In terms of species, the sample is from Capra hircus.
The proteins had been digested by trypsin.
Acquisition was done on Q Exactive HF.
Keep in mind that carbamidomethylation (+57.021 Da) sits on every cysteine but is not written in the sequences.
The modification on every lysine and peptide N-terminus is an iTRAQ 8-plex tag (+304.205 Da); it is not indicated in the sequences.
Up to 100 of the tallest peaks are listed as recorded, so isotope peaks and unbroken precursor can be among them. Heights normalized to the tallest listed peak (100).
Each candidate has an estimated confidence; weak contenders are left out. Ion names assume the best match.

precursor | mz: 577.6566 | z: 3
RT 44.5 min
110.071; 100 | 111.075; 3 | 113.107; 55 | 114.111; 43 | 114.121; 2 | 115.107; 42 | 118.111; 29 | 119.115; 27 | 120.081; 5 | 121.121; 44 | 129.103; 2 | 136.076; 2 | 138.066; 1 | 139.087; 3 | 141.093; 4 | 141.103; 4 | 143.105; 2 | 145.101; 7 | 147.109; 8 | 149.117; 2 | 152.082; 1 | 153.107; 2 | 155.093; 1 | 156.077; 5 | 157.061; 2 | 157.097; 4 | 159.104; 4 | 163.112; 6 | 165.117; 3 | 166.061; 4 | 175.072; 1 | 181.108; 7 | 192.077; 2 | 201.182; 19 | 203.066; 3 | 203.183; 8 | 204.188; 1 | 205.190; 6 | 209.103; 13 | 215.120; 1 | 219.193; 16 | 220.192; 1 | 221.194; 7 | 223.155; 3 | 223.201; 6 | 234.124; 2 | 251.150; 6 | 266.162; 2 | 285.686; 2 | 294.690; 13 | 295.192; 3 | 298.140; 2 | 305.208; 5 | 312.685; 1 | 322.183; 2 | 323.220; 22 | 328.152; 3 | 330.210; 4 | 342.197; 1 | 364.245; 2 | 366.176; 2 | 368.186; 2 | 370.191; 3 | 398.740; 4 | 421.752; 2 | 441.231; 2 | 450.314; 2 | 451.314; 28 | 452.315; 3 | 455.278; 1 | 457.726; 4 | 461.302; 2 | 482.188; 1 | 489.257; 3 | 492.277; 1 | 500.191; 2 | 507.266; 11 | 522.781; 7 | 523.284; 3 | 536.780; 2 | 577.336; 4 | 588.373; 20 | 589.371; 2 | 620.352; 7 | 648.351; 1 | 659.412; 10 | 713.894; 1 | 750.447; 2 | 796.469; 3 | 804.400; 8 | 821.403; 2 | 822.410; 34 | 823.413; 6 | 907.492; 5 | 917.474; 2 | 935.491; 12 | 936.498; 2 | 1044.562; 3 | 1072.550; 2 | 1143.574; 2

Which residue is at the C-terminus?
Lysine (K)

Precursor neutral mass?
(m/z − 1.00728) × 3 = 1729.948 Da.

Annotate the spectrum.
y1 451.314 | y2 588.373 | y2 2+ 294.690 | y3 659.412 | y3 2+ 330.210 | y4 796.469 | y4 2+ 398.740 | y5 2+ 455.278 | b2 507.266 | b3 620.352 | b5 822.410 | b6 935.491 | b7 1072.550 | b7 2+ 536.780 | b8 1143.574 | b2-H2O 489.257 | b5-H2O 804.400 | b6-H2O 917.474 | a1 364.245 | a6 907.492 | a7 1044.562 | int HA-CO 181.108 | int SD 203.066 | int HA 209.103 | int LH-CO 223.155 | int LH 251.150 | int LHA 322.183 | int DLH 366.176 | immonium H 110.071 | whole tag 305.208 | reporter 113.107 | reporter 114.111 | reporter 114.121 | reporter 115.107 | reporter 118.111 | reporter 119.115 | reporter 121.121 | immonium H isotope 111.075 | y2 2+ isotope 295.192 | y1 isotope 452.315 | y2 isotope 589.371 | b5 isotope 823.413 | b6 isotope 936.498

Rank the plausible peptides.
- SDLSDLHAHK [99%]

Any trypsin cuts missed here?
No missed sites.

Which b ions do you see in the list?
b2, b3, b5, b6, b7 and b8.

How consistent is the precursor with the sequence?
Taking 577.6597 as the calculated m/z, the error equals -5.4 ppm.